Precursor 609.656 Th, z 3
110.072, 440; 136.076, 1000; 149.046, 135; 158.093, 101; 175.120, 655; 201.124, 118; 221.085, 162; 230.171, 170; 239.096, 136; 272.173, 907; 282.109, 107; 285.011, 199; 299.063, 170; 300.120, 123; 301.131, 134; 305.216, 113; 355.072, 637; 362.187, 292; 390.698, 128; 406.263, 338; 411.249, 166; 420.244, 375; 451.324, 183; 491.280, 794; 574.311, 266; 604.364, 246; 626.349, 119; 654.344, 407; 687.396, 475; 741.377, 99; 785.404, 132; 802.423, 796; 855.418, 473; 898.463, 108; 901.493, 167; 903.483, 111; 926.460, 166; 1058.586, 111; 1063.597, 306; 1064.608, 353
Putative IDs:
- (+304.21)-DAYSGGAVNLYHVR selected as M+1 (confidence 90%)
PTMs: a TMTpro tag on the N-terminus
Elemental formula: C75[13C]7H125N21[15N]2O24
Theoretical neutral mass: 1824.9443 Da
Cleavages seen: 10 of 13
Measured neutral mass: 1825.946 Da (M+1 peak)
Stretches of unproven order: V8-N9, H12-V13
Ion assignments: 110.072 is imm(H), 136.076 is imm(Y), 158.093 is y1-NH3, 175.120 is y1, 301.131 is internal YH, 305.216 is whole tag, 411.249 is y3, 420.244 is b1, 491.280 is b2, 574.311 is y4, 626.349 is a3, 654.344 is b3, 687.396 is y5, 741.377 is b4, 855.418 is b6, 898.463 is a7, 926.460 is b7

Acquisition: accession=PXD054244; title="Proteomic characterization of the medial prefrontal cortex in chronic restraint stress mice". Taxonomy: Mus musculus. Sample conditions: material: medial prefrontal cortex. Proteins were cut into peptides with trypsin. Acquisition was done on Orbitrap Fusion Lumos.